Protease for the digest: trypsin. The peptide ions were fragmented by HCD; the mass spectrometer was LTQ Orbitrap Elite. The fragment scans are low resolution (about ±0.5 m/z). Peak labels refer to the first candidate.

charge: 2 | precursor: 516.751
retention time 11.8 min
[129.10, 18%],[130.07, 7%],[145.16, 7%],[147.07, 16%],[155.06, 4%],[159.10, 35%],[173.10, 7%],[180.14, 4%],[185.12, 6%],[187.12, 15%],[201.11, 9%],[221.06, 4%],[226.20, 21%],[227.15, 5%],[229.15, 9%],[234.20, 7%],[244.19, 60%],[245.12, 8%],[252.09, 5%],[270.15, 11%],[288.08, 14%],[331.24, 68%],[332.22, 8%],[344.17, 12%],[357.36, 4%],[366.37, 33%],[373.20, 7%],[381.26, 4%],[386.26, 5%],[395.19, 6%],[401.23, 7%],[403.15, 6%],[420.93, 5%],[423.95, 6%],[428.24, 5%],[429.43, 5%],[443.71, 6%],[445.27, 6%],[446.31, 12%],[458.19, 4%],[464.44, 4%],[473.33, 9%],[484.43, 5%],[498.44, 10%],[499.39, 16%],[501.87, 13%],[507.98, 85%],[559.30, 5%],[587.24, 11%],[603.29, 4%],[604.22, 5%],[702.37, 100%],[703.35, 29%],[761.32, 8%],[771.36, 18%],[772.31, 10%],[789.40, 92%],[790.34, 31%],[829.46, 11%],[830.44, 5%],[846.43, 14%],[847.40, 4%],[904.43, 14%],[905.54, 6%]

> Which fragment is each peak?
147.07 → y1 +K
244.19 → y2 +P
331.24 → y3 +S
446.31 → y4 +D
288.08 → y5^2 +E
366.37 → y6^2 +R
846.43 → y7 +D
473.33 → y8^2 +V
187.12 → b2 +SV
458.19 → b4 +DR
587.24 → b5 +E
702.37 → b6 +D
789.40 → b7 +S
129.10 → y1-H2O
226.20 → y2-H2O
428.24 → y4-H2O
829.46 → y7-NH3
771.36 → b7-H2O
159.10 → a2
559.30 → a5
507.98 → precursor-H2O^2
703.35 → b6+i
790.34 → b7+i
830.44 → y7-NH3+i
847.40 → y7+i

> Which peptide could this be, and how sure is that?
* SVDREDSPK: very high, 99%

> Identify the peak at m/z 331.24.
At m/z 331.24 the ion is y3, which denotes the last 3 residues (SPK), charge 1+.

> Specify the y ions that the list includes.
y1, y2, y3, y4, y5, y6, y7 and y8.

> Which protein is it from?
Uncharacterized protein (Ccel_0402, B8I5X0, Ruminiclostridium cellulolyticum), residues 359 to 367.

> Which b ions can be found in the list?
b2, b4, b5, b6 and b7.